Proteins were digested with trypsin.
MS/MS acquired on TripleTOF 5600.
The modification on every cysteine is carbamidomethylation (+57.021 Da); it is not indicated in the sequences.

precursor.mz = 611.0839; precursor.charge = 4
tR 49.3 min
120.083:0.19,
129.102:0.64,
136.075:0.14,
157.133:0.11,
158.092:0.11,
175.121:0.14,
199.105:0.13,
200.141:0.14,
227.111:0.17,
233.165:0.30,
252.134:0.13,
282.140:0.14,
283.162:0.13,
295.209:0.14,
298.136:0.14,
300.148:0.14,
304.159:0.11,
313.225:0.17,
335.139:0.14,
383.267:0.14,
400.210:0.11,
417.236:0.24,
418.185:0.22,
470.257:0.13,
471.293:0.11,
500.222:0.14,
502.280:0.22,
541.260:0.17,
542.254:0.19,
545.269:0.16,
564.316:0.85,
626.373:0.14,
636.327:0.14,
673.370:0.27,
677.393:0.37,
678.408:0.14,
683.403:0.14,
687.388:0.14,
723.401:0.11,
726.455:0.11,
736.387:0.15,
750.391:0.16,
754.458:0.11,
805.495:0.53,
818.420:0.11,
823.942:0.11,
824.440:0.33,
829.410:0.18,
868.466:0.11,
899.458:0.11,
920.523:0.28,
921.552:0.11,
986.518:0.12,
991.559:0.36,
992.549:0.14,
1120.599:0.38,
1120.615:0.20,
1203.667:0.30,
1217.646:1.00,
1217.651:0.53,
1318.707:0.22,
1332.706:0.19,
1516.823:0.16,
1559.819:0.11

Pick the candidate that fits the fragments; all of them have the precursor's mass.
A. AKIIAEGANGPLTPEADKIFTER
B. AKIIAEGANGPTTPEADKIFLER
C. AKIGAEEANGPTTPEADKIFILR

AKIIAEGANGPTTPEADKIFLER, labeled B. Matched b and y ions by option: 7 for A, 15 for B and 3 for C.

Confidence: 99%
Peaks accounted for:
175.121 → y1 +R
304.159 → y2 +E
564.316 → y4 +FL
677.393 → y5 +I
805.495 → y6 +K
920.523 → y7 +D
991.559 → y8 +A
1120.599 → y9 +E
1217.651 → y10 +P
1318.707 → y11 +T
1516.823 → y13 +PT
200.141 → b2 +AK
313.225 → b3 +I
683.403 → b7
754.458 → b8 +A
158.092 → y1-NH3
750.391 → y13-NH3++
899.458 → y17-H2O++
295.209 → b3-H2O
726.455 → a8
541.260 → PEADK internal
120.083 → imm(F)